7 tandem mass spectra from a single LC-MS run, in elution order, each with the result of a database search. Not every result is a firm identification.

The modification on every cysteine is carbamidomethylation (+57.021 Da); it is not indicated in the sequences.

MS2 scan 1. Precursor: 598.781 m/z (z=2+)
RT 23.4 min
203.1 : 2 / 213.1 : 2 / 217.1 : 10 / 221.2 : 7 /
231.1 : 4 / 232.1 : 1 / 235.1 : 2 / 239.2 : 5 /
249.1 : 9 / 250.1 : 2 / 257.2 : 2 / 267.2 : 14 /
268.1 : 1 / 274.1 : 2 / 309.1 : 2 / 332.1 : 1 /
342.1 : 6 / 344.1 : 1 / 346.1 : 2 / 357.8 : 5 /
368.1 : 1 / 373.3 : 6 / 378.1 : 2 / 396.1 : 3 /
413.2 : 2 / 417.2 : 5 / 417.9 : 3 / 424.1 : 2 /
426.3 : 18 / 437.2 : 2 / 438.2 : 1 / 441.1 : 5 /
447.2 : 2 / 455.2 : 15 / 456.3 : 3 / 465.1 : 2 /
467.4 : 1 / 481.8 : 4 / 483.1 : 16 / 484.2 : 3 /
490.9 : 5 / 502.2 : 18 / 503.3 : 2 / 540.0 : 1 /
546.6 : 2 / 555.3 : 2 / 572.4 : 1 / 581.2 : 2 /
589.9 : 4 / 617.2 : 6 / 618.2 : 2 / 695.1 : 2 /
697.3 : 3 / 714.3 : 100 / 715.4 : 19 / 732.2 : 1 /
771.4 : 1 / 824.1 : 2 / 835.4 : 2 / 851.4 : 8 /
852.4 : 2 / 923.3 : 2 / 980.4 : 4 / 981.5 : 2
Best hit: SEEHPDEVVR
Probability correct: 0.99
Fragment matches: b2 at 217.1; b3 at 346.1; y6²⁺ at 357.8; y3 at 373.3; y7²⁺ at 426.3; a4 at 455.2; b4-H2O at 465.1; b4 at 483.1; y8²⁺ at 490.9; y4 at 502.2; y4 iso1 at 503.3; y9²⁺ at 555.3; prec-H2O²⁺ at 589.9; y6-NH3 at 697.3; y6 at 714.3; y6 iso1 at 715.4; y7 at 851.4; y7 iso1 at 852.4; b8 at 923.3; y8 at 980.4; y8 iso1 at 981.5

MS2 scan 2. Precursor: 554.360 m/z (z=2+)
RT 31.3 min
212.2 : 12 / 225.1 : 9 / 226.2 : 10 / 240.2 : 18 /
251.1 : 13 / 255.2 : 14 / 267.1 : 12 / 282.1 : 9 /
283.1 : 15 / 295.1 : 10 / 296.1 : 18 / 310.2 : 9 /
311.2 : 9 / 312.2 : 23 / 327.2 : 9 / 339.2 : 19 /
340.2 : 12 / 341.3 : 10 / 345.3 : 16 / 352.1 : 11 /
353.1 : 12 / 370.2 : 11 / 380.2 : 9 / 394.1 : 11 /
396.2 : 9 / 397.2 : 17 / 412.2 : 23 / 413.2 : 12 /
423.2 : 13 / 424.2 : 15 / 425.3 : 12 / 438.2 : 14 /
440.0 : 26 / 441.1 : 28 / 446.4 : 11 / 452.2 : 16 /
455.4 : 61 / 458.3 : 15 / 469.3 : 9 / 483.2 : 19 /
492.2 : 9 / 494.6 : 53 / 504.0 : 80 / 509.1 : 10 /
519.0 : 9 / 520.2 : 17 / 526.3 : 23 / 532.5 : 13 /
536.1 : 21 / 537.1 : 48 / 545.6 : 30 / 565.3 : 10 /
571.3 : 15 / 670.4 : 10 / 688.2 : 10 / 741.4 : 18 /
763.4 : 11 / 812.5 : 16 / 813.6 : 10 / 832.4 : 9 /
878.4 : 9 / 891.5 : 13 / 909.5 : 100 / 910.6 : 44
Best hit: TPPAAVLLK[Butyryl]K
Probability correct: 0.55
Competing matches: TPPAAVLLKK[Butyryl] 0.35
Too few site-determining ions to place the modification firmly.
Fragment matches for the leading candidate: b3 at 296.1; y2-H2O at 327.2; y2 at 345.3; b5 at 438.2; y8²⁺ at 455.4; y3 at 458.3; y9²⁺ at 504.0; b6 at 537.1; y4 at 571.3; y5 at 670.4; y6 at 741.4; b8 at 763.4; y7 at 812.5; y7 iso1 at 813.6; y8 at 909.5; y8 iso1 at 910.6

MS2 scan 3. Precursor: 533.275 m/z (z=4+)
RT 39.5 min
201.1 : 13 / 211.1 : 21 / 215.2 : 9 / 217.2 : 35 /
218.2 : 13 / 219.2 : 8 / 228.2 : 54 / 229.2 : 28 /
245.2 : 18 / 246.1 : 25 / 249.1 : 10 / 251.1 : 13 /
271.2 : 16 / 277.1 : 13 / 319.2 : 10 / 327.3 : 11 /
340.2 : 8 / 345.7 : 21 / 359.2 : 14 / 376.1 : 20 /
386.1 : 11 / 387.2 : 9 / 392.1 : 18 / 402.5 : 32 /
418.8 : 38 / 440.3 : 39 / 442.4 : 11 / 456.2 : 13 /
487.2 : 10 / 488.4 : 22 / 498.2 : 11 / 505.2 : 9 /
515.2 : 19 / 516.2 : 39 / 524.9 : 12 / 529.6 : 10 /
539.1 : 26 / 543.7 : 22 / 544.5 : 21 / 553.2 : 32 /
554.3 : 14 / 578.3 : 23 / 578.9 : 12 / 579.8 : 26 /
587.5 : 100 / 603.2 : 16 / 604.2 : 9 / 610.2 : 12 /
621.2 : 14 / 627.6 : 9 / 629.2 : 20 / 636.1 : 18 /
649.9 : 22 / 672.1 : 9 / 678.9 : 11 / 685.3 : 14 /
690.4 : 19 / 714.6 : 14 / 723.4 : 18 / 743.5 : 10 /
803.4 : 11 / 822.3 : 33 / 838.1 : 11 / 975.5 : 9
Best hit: VQVEFVSAN[Ammonia-loss]PTGDLHLGHAR
Probability correct: 0.65
Competing matches: another sequence or form 0.35
Fragment matches: b2-NH3 at 211.1; b2 at 228.2; y2 at 246.1; b3 at 327.3; y6²⁺ at 345.7; y7²⁺ at 402.5; y4 at 440.3; b4 at 456.2; y9²⁺ at 488.4; y5 at 553.2; y5 iso1 at 554.3; b11²⁺ or y11-H2O²⁺ at 578.3; y11²⁺ at 587.5; y12²⁺ at 636.1; y6 at 690.4; y7 at 803.4; y16²⁺ at 838.1; y9 at 975.5

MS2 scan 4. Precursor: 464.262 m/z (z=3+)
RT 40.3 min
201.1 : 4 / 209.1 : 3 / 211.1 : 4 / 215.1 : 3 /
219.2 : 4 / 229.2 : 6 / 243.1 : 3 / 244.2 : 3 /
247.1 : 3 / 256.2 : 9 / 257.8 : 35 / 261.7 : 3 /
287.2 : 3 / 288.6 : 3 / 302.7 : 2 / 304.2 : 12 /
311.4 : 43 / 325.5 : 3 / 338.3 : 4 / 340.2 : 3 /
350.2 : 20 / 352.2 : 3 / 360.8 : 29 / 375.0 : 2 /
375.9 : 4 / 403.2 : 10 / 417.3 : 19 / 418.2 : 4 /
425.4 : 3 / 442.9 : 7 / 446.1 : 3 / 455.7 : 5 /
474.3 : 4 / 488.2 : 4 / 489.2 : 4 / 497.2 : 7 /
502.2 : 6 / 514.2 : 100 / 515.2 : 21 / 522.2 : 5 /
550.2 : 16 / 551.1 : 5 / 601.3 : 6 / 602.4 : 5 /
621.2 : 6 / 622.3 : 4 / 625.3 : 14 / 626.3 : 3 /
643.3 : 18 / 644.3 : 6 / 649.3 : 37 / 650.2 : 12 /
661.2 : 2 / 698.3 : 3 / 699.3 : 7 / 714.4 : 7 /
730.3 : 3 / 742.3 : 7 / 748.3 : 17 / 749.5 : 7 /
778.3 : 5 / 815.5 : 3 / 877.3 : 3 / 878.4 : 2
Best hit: FGK[Butyryl]FVVEPLER
Probability correct: 0.85
Competing matches: another sequence or form 0.15
Fragment matches: y4²⁺ at 257.8; y2 at 304.2; b3 at 403.2; y3 at 417.3; y3 iso1 at 418.2; y4 at 514.2; y4 iso1 at 515.2; b4 at 550.2; b4 iso1 at 551.1; y5-H2O at 625.3; y5-H2O iso1 at 626.3; y5 at 643.3; y5 iso1 at 644.3; b5 at 649.3; b5 iso1 at 650.2; y6 at 742.3; b6 at 748.3; b6 iso1 at 749.5; b7 at 877.3; b7 iso1 at 878.4

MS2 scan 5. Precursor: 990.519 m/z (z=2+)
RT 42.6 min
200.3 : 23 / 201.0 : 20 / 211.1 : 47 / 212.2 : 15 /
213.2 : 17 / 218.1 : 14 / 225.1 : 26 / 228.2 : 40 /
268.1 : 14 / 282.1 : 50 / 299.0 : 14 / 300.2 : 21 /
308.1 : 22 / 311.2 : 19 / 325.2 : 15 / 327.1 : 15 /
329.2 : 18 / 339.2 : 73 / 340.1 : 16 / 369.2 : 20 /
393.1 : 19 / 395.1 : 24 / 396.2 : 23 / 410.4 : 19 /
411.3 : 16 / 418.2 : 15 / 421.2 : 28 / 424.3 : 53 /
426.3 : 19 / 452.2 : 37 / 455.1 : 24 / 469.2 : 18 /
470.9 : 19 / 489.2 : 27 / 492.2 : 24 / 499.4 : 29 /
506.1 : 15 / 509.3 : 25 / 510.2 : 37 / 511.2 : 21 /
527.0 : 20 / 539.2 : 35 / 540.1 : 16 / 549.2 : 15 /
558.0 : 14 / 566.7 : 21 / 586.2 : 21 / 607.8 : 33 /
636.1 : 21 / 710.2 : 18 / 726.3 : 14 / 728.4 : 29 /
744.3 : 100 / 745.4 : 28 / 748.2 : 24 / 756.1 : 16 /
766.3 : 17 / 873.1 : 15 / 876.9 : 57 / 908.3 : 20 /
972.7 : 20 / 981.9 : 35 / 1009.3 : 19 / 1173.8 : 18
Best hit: QVPIAGLSPDQ[Deamidated]EPSAASLAK
Probability correct: 0.90
Fragment matches: b2-NH3 at 211.1; y2 at 218.1; b2 at 228.2; b3-NH3 at 308.1; b3 at 325.2; a4 at 410.4; y4 at 418.2; b4-NH3 at 421.2; y5 at 489.2; b5-NH3 at 492.2; b5 at 509.3; b6-NH3 at 549.2; y12²⁺ at 607.8; y8-H2O at 726.3; y8 at 744.3; y8 iso1 at 745.4; b8 at 766.3; y18²⁺ at 876.9; prec-H2O²⁺ at 981.9

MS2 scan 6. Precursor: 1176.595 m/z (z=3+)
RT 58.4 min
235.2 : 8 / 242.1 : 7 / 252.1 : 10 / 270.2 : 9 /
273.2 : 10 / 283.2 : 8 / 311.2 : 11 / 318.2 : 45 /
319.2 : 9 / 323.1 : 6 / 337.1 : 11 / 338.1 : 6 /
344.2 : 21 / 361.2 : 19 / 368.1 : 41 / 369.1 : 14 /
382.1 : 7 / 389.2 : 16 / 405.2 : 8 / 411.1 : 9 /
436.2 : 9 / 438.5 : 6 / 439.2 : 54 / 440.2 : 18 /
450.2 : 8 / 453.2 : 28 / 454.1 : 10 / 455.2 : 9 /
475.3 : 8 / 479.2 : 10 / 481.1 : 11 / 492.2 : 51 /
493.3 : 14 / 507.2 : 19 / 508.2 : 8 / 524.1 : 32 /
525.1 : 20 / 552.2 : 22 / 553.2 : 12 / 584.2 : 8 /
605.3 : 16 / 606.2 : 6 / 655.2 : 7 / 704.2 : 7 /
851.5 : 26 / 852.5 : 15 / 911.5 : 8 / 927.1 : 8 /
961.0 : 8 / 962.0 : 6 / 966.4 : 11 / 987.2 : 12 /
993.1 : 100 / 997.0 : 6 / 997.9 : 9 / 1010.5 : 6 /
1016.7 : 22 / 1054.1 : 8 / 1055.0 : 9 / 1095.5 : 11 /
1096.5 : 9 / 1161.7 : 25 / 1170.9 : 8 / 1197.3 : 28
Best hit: LGFYAPTAGQEASQ[Deamidated]IATHFALEKEDFVLPGYR
Probability correct: 0.30
Competing matches: another sequence or form 0.70
Fragment matches: b3 at 318.2; y4-NH3 at 475.3; b4 at 481.1; y4 at 492.2; y4 iso1 at 493.3; b5 at 552.2; y5 at 605.3; y5 iso1 at 606.2; y7 at 851.5; y7 iso1 at 852.5; y25³⁺ at 927.1; y8 at 966.4; y27³⁺ at 993.1; y28³⁺ at 1016.7; y9 at 1095.5; y9 iso1 at 1096.5; y20²⁺ at 1161.7; prec-H2O³⁺ at 1170.9; y21²⁺ at 1197.3

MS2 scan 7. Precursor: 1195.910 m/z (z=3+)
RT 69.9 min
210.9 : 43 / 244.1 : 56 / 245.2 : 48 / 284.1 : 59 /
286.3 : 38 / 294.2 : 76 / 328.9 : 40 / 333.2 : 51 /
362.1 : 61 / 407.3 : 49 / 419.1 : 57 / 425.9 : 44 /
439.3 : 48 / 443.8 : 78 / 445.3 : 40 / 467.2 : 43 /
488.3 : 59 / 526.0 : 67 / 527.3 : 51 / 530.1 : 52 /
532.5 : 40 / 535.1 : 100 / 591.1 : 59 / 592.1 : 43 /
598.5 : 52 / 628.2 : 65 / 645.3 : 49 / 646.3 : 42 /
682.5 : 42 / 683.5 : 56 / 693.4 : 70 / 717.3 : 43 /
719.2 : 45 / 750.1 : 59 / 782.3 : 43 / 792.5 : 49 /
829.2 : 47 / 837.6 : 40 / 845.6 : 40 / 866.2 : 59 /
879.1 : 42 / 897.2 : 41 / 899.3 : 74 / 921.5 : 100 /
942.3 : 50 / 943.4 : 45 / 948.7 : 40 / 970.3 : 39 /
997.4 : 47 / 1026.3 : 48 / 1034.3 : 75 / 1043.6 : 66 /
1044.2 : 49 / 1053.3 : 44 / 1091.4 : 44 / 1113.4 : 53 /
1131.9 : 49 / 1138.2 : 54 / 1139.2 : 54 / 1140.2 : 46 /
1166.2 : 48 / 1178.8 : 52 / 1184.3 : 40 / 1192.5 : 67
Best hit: WGYQFMETPTLEFYDTVGVQSAIEEQQLFK with an M+1 precursor
Probability correct: 0.90
Fragment matches: b2 at 244.1; y2 at 294.2; y3 at 407.3; b4 or y4 at 535.1; y6 at 792.5; y7 at 921.5; b7 at 942.3; y10 at 1192.5

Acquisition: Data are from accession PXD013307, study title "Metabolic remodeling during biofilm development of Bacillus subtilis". Taxon: Bacillus subtilis subsp. subtilis NCIB 3610 = ATCC 6051 = DSM 10. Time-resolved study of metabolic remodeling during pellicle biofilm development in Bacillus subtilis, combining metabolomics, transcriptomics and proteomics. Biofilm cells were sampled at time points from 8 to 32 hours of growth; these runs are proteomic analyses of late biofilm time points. enzyme=trypsin. Fragmentation by HCD. MS2 resolution: low (0.5 m/z tolerance).